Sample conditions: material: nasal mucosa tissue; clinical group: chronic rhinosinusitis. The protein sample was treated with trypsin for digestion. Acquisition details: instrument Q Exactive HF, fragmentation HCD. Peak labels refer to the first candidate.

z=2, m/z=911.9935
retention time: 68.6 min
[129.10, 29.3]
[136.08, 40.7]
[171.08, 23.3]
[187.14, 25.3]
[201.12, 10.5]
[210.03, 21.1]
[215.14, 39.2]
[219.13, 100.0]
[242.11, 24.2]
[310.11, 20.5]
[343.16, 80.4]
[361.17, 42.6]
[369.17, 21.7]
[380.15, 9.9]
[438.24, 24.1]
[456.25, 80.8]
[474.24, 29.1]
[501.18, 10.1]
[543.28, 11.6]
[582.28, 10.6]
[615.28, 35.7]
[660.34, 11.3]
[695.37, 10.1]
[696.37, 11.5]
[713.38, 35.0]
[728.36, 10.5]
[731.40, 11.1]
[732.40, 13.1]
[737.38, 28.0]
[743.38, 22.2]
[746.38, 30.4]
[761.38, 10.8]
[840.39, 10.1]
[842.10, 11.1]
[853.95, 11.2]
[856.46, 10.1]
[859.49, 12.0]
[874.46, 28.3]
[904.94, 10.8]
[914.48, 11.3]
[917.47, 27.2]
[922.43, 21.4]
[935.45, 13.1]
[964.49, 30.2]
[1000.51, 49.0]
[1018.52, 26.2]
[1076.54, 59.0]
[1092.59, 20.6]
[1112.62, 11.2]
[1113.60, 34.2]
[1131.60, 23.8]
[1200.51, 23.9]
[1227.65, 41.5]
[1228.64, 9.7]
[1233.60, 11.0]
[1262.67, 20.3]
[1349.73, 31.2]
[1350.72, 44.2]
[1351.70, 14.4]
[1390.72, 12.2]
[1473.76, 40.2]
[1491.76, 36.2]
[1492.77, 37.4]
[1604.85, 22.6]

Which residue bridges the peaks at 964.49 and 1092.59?
The two peaks differ by 128.10; this matches lysine (K), residue mass 128.09.

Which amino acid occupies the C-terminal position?
That is valine (V).

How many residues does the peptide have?
18 amino acid residues.

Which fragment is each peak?
219.13 is y2, 456.25 is b5-18, 343.16 is b4-18, 361.17 is b4, 1227.65 is b13, 136.08 is Imm-Y, 1473.76 is b15-18, 215.14 is internal TI, 1492.77 is b15 13C, 1491.76 is b15, 713.38 is b8-18, 1349.73 is y13, 746.38 is b15^2, 964.49 is y9, 737.38 is b15-18^2, 187.14 is internal TI-28, 242.11 is b3-18, 171.08 is b2-18, 1604.85 is b16, 369.17 is internal PGVD, 1092.59 is y10, 1262.67 is y12, 1390.72 is b14, 859.49 is b9, 543.28 is b6-18, 1112.62 is b12, 731.40 is b8, 201.12 is y2-18, 380.15 is internal DYT

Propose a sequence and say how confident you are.
STATISGLKPGVDYTITV (very strong)

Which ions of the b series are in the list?
b4, b8, b9, b12, b13, b14, b15 and b16.

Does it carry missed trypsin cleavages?
Missed cleavages: none.